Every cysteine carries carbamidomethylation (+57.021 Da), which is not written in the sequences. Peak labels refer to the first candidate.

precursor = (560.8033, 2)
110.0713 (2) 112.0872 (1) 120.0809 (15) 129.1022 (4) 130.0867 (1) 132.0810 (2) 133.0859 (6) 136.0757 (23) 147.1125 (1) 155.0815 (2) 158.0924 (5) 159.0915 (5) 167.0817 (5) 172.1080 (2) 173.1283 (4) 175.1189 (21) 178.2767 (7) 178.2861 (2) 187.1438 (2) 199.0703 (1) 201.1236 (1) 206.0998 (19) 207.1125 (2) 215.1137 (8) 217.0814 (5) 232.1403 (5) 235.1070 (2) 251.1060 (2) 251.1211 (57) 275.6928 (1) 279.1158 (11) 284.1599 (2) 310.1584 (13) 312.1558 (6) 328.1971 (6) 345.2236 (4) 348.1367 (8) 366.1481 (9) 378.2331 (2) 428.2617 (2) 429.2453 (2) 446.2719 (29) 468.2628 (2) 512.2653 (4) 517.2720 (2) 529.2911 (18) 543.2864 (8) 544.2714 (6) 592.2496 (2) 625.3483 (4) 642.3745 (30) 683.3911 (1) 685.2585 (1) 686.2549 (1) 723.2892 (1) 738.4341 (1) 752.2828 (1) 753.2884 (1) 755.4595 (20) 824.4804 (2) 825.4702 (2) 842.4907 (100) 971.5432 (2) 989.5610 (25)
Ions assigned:
y1	175.1189
y2	529.2911
y3	642.3745
y4	755.4595
y4^2	378.2331
y5	842.4907
y6	989.5610
b2	279.1158
b3	366.1481
y1-NH3	158.0924
y2-NH3	512.2653
y3-NH3	625.3483
y4-NH3	738.4341
y5-H2O	824.4804
y5-NH3	825.4702
y6-H2O	971.5432
b3-H2O	348.1367
a2	251.1211
internal SL-CO	173.1283
internal SL	201.1236
internal FS-CO	207.1125
internal FS	235.1070
internal LK[+226.0776]	468.2628
imm(R-NH3)	112.0872
imm(F)	120.0809
Rank 1: MFSLLK[+226.0776]R, 0.90
Mods: biotinylation on K6 | Chemical formula: C51H85N13O11S2 | Error: -1.1 ppm | Share of listed intensity explained: 64% | Backbone bonds with an ion: 6 of 6 | Taxon: Mus musculus | Neutral mass: 1119.592 Da | Residues the ladder does not order: none

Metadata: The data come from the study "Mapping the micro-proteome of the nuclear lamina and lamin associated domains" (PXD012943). Sampled organism(s): Mus musculus. The protease here was trypsin. Run on LTQ Orbitrap, fragmented with HCD.